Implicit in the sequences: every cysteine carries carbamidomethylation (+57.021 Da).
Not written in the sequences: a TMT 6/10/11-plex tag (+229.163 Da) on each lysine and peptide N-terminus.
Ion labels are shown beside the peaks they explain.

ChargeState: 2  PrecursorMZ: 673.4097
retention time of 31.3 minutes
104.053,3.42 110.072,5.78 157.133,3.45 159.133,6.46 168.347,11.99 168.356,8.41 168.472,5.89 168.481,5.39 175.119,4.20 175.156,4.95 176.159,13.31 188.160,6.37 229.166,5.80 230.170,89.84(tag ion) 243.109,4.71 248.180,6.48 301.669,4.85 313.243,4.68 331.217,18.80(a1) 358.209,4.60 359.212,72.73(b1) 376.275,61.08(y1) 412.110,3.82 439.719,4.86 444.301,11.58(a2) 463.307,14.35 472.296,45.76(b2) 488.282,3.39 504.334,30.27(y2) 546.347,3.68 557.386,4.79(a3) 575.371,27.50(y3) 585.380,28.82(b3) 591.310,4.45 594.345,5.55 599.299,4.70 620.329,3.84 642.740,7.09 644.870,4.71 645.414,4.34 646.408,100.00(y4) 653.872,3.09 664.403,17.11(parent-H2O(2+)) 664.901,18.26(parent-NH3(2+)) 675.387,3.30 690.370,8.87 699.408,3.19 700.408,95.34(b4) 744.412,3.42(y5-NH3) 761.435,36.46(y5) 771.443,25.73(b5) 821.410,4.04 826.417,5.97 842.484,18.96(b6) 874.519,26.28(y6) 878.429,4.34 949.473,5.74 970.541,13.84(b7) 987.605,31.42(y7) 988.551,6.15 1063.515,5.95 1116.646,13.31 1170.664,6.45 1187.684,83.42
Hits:
#1 ELLDAAQK, 99%
Modifications: only the fixed ones
Chemical formula: C54[13C]8H106N12[15N]2O18
Mass error: +2.2 ppm
Backbone bonds with an ion: 7 of 7
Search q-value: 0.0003
Order taken from the database: none

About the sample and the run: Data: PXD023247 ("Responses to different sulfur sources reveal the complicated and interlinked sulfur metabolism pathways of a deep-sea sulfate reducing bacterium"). Organism(s): Oceanidesulfovibrio marinus. Sample details: run type: fraction series; strain: CS1; material: cells. Peptides were produced with trypsin as the protease. For these measurements the instrument was Q Exactive Plus and fragmentation was done by HCD.